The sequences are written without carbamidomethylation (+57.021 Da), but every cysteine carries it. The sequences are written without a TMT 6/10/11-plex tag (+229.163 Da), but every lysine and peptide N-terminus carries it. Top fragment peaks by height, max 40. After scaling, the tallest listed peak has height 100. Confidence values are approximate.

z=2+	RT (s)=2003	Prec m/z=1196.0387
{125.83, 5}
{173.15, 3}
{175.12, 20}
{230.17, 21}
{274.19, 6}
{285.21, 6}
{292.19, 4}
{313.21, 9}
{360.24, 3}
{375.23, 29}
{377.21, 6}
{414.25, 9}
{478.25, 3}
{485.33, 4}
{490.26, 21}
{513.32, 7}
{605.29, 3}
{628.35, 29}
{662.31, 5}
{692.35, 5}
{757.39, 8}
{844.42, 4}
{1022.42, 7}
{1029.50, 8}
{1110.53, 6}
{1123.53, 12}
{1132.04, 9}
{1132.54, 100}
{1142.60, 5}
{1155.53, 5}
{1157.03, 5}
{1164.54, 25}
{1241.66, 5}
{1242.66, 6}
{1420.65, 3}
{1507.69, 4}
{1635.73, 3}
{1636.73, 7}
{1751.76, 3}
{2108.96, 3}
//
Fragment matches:
y1 +R	175.12
y2 +V	274.19
y3 +T	375.23
y4 +D	490.26
y5 +D	605.29
b1 +M[+15.9949]	377.21
b2 +T	478.25
b4 +VD	692.35
y9-CH4SO	1022.42
y15-CH4SO	1635.73
b2-CH4SO	414.25
b3-CH4SO	513.32
b4-CH4SO	628.35
b5-CH4SO	757.39
b6-CH4SO	844.42
b8-CH4SO	1029.50
b10-CH4SO	1241.66
intact tag	230.17
b10-CH4SO iso1	1242.66
y15-CH4SO iso1	1636.73
Proposed sequence: M[+15.9949]TVDESGQLVSCSM[+15.9949]DDTVR, very likely
Modifications: oxidation on M1 and oxidation on M14
Elemental formula: C91[13C]4H160N25[15N]O39S3
Theoretical neutral mass: 2390.0603 Da
Precursor error: +1.1 ppm
Cleavages seen: 8 of 18
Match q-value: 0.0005
Species: Rattus norvegicus
Observed mass: 2390.063 Da

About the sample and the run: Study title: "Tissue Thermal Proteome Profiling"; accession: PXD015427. Biological source: Rattus norvegicus. Protease used: trypsin. Acquisition: HCD on Q Exactive.